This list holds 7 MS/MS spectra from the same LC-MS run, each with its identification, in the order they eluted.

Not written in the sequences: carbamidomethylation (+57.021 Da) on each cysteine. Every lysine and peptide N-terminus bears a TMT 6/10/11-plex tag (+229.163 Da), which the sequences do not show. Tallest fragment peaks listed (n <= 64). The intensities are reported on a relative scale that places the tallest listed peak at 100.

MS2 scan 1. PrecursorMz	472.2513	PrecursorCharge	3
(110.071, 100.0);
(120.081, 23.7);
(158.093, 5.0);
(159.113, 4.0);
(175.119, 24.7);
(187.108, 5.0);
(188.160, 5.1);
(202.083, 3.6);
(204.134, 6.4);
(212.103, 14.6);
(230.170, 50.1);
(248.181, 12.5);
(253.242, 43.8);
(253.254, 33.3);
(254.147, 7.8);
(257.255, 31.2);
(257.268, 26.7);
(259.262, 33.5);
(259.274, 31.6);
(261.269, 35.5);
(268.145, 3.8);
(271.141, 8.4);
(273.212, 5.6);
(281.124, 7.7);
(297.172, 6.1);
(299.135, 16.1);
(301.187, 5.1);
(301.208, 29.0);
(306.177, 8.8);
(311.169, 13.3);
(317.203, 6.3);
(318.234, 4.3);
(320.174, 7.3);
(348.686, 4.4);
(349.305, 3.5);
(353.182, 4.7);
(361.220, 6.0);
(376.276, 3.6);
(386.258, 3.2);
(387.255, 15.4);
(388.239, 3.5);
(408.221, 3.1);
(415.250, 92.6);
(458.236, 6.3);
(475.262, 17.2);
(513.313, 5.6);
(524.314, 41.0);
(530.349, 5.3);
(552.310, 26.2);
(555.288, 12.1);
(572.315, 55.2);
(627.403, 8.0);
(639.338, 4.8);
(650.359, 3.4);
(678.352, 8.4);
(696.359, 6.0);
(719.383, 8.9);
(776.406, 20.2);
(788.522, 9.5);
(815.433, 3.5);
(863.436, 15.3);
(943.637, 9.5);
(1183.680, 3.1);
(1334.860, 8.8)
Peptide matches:
- ANHSGFPNSVR, probability 99%
Matched peaks: imm(H) at 110.071 | imm(F) at 120.081 | y(1)-NH3 at 158.093 | int. SV-CO at 159.113 | y(1) at 175.119 | int. SV at 187.108 | int. NS at 202.083 | int. PN at 212.103 | whole tag at 230.170 | b(3)-NH3++ at 268.145 | a(1) at 273.212 | int. PNS-H2O at 281.124 | int. PNS at 299.135 | b(1) at 301.208 | b(4)-H2O++ at 311.169 | b(4)++ at 320.174 | b(5)++ at 348.686 | y(3) at 361.220 | a(2) at 387.255 | b(2) at 415.250 | y(4)-NH3 at 458.236 | y(4) at 475.262 | a(3) at 524.314 | b(3) at 552.310 | y(5)-NH3 at 555.288 | y(5) at 572.315 | b(4) at 639.338 | b(5)-H2O at 678.352 | b(5) at 696.359 | y(6) at 719.383 | y(7) at 776.406 | y(8) at 863.436

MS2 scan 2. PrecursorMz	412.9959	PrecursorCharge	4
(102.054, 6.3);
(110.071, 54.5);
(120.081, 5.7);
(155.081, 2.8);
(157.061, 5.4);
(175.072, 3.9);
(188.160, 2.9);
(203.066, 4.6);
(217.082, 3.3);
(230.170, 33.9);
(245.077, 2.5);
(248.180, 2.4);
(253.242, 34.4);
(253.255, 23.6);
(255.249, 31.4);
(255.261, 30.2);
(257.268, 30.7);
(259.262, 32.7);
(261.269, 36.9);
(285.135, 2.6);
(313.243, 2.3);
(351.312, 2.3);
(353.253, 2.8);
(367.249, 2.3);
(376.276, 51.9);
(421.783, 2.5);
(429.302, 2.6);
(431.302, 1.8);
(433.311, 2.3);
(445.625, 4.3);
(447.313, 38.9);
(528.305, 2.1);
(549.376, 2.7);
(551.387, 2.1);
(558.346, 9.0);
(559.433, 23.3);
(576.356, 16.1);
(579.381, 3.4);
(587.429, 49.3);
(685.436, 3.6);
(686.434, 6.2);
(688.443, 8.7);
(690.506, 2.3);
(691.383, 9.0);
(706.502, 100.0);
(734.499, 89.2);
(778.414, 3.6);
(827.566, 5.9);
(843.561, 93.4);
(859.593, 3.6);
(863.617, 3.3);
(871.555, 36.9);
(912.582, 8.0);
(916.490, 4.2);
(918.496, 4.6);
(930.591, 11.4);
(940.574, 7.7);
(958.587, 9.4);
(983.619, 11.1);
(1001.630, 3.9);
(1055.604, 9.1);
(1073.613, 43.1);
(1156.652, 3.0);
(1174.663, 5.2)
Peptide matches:
- KFHSDEAK, probability 99%
Matched peaks: imm(E) at 102.054 | imm(H) at 110.071 | imm(F) at 120.081 | int. SD-CO at 175.072 | int. SD at 203.066 | int. DE-CO at 217.082 | whole tag at 230.170 | int. DE at 245.077 | int. FH at 285.135 | y(1) at 376.276 | y(2)-H2O at 429.302 | y(2) at 447.313 | b(5)-H2O++ at 528.305 | y(3)-H2O at 558.346 | a(1) at 559.433 | y(3) at 576.356 | b(1) at 587.429 | y(4) at 691.383 | a(2) at 706.502 | b(2) at 734.499 | y(5) at 778.414 | a(3) at 843.561 | b(3) at 871.555 | a(4) at 930.591 | b(4)-H2O at 940.574 | b(4) at 958.587 | b(5)-H2O at 1055.604 | b(5) at 1073.613

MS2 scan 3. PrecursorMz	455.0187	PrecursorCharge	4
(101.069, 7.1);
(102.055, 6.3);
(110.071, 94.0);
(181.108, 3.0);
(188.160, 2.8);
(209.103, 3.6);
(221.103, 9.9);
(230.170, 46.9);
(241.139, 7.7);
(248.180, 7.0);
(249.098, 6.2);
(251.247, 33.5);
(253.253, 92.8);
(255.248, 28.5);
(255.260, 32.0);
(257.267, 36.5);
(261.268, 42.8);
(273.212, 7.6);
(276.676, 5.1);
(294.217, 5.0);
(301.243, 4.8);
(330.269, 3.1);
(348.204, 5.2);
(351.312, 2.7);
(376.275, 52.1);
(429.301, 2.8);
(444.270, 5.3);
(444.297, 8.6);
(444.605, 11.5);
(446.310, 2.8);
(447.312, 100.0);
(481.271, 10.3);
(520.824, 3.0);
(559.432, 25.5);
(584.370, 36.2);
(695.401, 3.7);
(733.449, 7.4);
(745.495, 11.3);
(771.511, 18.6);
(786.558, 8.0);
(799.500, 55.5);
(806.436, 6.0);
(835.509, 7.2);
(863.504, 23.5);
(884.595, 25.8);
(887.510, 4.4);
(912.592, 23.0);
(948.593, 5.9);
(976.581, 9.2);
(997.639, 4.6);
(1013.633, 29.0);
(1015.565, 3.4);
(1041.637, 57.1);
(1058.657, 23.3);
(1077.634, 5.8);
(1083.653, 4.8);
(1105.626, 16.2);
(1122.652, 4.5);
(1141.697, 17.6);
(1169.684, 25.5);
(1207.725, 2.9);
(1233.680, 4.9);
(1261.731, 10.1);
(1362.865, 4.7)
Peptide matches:
- KM[Oxidation]EIEQHAK, probability 99%
Matched peaks: imm(Q) at 101.069 | imm(E) at 102.055 | imm(H) at 110.071 | whole tag at 230.170 | b(1)++ at 294.217 | y(4)-NH3++ at 348.204 | y(1) at 376.275 | y(2)-H2O at 429.301 | y(2) at 447.312 | b(8)+++ at 481.271 | a(1) at 559.432 | y(3) at 584.370 | y(4)-NH3 at 695.401 | a(3) at 835.509 | b(3) at 863.504 | b(4)-CH4SO at 912.592 | a(4) at 948.593 | b(4) at 976.581 | b(5)-CH4SO at 1041.637 | a(5) at 1077.634 | b(5) at 1105.626 | b(6)-CH4SO at 1169.684 | b(6) at 1233.680

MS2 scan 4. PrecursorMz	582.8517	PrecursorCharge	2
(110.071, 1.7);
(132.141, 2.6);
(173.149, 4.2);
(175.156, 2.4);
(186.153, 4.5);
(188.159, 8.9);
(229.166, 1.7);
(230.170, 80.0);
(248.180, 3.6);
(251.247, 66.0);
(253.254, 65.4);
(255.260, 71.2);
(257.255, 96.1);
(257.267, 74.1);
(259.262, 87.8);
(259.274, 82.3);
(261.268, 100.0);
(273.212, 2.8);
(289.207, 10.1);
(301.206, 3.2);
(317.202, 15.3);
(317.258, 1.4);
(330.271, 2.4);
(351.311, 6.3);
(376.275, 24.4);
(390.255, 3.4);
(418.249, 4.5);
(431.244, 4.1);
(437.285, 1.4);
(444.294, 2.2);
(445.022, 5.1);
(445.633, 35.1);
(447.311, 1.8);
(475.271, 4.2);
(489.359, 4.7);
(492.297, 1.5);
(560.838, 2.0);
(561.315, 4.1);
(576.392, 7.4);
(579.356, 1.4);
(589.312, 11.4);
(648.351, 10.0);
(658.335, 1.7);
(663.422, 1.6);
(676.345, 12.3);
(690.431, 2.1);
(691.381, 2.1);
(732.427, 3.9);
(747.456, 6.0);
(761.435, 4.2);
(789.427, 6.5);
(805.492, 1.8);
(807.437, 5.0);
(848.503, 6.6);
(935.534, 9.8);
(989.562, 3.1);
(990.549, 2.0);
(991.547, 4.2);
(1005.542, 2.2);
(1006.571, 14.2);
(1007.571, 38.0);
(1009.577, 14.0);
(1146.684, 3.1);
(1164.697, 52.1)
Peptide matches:
- STGNSLK, probability 90%
Matched peaks: whole tag at 230.170 | a(1) at 289.207 | b(1) at 317.202 | y(1) at 376.275 | a(2) at 390.255 | b(2) at 418.249 | b(3) at 475.271 | y(2) at 489.359 | a(4) at 561.315 | y(3) at 576.392 | b(4) at 589.312 | a(5) at 648.351 | b(5)-H2O at 658.335 | b(5) at 676.345 | y(4) at 690.431 | y(5) at 747.456 | a(6) at 761.435 | b(6) at 789.427 | y(6) at 848.503 | precursor at 1164.697

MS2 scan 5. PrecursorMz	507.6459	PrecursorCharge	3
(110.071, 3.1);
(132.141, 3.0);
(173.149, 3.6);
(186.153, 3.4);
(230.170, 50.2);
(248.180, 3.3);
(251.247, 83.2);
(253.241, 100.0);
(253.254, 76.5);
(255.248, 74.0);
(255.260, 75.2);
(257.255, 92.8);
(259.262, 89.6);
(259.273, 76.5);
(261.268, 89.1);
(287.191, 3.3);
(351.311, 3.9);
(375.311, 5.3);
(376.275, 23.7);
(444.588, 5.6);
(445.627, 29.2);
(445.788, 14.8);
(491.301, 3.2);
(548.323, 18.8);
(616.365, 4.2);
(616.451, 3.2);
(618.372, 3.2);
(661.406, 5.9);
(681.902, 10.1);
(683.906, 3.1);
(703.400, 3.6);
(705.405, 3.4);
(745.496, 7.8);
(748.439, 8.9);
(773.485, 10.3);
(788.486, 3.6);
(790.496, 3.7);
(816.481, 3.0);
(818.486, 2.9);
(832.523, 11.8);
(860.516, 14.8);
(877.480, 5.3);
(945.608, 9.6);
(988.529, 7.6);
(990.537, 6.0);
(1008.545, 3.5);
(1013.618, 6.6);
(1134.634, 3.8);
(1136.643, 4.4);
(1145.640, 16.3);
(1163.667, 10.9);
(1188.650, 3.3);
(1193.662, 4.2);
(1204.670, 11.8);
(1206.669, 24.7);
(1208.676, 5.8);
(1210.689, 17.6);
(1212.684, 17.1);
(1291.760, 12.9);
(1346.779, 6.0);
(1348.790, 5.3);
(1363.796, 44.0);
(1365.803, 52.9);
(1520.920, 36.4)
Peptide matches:
- GKESIGDK, probability 90%
Matched peaks: whole tag at 230.170 | b(1) at 287.191 | y(1) at 376.275 | y(2) at 491.301 | y(3) at 548.323 | a(2) at 616.451 | y(4) at 661.406 | a(3) at 745.496 | y(5) at 748.439 | b(3) at 773.485 | a(4) at 832.523 | b(4) at 860.516 | y(6) at 877.480 | precursor at 1520.920

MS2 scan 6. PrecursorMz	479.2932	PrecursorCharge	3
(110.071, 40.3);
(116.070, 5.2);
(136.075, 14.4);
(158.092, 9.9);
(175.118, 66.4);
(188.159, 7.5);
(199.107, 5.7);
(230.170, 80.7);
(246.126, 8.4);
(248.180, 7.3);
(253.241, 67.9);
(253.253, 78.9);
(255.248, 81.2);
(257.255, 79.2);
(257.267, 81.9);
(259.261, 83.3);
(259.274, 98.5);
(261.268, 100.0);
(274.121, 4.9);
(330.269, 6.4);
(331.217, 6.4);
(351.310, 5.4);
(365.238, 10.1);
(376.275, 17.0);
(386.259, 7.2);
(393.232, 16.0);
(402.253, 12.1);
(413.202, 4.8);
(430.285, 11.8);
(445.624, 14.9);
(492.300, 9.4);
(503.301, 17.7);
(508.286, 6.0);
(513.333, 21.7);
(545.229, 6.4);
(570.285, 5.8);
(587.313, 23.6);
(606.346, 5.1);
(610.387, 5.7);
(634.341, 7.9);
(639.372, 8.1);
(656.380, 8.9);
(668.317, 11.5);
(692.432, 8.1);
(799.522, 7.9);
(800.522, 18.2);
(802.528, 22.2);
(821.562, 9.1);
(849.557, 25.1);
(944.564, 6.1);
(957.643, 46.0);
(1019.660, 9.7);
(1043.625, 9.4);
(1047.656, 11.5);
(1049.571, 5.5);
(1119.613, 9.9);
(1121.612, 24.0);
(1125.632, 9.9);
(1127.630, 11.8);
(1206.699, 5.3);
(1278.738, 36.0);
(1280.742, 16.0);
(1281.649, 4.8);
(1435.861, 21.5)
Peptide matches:
- YVKPTVDR, probability 90%
Matched peaks: imm(Y) at 136.075 | y(1)-NH3 at 158.092 | y(1) at 175.118 | whole tag at 230.170 | a(1) at 365.238 | b(1) at 393.232 | b(2) at 492.300 | y(5)-NH3 at 570.285 | y(5) at 587.313 | a(3) at 821.562 | b(3) at 849.557 | y(6) at 944.564 | a(5) at 1019.660 | b(5) at 1047.656 | precursor at 1435.861

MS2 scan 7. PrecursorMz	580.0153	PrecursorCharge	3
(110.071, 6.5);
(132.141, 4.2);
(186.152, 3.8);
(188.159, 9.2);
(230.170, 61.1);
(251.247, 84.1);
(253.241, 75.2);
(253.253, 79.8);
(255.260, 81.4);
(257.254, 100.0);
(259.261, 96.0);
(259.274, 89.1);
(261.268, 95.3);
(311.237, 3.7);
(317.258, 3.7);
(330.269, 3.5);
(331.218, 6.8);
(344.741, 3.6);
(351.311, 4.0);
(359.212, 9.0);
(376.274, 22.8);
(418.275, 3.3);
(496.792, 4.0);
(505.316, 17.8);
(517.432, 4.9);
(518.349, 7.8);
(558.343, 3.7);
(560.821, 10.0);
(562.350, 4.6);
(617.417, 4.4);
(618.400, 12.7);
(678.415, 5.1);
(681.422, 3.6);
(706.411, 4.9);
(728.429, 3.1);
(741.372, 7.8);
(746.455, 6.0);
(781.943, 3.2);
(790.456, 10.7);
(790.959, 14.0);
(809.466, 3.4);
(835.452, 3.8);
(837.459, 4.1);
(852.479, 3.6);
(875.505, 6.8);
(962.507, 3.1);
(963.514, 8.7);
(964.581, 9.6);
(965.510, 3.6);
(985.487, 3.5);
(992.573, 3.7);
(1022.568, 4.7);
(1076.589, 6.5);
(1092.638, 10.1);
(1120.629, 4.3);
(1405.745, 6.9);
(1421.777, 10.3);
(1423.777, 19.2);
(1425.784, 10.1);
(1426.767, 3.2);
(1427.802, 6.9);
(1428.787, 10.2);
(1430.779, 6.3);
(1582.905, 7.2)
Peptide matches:
- EKFEQIEK, probability 90%
Matched peaks: whole tag at 230.170 | a(1) at 331.218 | b(1) at 359.212 | y(1) at 376.274 | b(4)++ at 496.792 | y(2) at 505.316 | b(5)++ at 560.821 | y(3) at 618.400 | y(4) at 746.455 | y(5) at 875.505 | a(4) at 964.581 | b(4) at 992.573 | y(6) at 1022.568 | a(5) at 1092.638 | b(5) at 1120.629

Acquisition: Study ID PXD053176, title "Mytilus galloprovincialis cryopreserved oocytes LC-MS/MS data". Sample origin: Mytilus galloprovincialis. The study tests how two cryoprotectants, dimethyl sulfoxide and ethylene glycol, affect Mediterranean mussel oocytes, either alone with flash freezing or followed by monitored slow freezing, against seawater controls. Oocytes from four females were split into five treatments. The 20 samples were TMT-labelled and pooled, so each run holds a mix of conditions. Recorded for this sample: material: oocytes; multiplexed conditions: seawater control, DMSO 1.5 M, ethylene glycol 1.5 M, each cryoprotectant with flash freezing or monitored slow freezing; fraction: 5. The digesting enzyme was trypsin. Recorded on LTQ Orbitrap Elite.